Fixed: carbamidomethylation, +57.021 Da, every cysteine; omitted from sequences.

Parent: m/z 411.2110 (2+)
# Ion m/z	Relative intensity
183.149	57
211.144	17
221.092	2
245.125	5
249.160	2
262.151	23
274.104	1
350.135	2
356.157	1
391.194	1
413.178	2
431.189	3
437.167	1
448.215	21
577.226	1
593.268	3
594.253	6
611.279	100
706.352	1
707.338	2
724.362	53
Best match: PLYGESR
Conf.: firm
Modifications: none
Monoisotopic mass: 820.4079 Da
Backbone bonds with an ion: 5 of 6
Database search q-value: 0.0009
Taxon: Chaetomium thermophilum
Order not fixed by the main ion series: S6-R7
Assignments: y5 611.279; a2 183.149; y6 724.362; y2 262.151; y4 448.215; b2 211.144; y5-NH3 594.253; y2-NH3 245.125; y4-NH3 431.189; y5-H2O 593.268; internal YGE 350.135; internal YG 221.092; y6-NH3 707.338; y3 391.194; y6-H2O 706.352; internal GES 274.104; internal YGES 437.167

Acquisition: The sample is from Thermochaetoides thermophila. The sample: material: purified mitochondrial complex I. Digestion protease: trypsin. Peptides were fragmented with HCD and the spectra were recorded on Orbitrap Fusion Lumos.